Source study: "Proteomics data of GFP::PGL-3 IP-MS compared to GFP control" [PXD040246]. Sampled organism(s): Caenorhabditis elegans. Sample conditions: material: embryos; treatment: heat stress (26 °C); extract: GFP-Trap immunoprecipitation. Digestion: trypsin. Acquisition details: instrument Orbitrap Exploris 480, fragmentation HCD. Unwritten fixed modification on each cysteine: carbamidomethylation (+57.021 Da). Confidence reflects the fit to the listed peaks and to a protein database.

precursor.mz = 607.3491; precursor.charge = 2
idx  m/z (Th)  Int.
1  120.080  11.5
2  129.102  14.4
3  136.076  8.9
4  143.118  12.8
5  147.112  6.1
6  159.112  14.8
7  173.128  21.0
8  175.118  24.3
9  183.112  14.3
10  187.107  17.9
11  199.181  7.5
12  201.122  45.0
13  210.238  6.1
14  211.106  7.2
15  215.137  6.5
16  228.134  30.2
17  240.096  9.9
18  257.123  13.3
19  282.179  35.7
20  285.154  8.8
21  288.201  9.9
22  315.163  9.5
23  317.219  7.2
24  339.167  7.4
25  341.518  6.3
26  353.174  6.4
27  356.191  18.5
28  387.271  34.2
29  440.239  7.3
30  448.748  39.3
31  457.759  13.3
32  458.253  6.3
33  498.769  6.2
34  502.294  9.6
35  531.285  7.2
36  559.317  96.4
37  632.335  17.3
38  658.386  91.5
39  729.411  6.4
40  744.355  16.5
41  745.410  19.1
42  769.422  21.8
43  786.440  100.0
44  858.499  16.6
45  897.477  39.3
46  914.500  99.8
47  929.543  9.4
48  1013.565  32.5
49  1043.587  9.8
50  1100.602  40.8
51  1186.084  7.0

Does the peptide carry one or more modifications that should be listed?
The answer is no.

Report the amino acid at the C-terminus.
Arginine (R).

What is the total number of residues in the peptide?
11 amino acid residues.

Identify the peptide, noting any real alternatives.
ISVQQVGDVLR
Estimated confidence: 99%

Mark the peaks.
159.112 [internal SV-28]; 173.128 [a2]; 175.118 [y1]; 183.112 [b2-18]; 187.107 [internal SV]; 201.122 [b2]; 228.134 [internal VQ]; 257.123 [internal QQ]; 282.179 [b3-18]; 285.154 [internal QVG]; 288.201 [y2]; 315.163 [internal SVQ]; 356.191 [internal VQQ]; 387.271 [y3]; 448.748 [y8-18^2]; 457.759 [y8^2]; 498.769 [y9-17^2]; 502.294 [y4]; 559.317 [y5]; 658.386 [y6]; 769.422 [y7-17]; 786.440 [y7]; 897.477 [y8-17]; 914.500 [y8]; 1013.565 [y9]; 1100.602 [y10]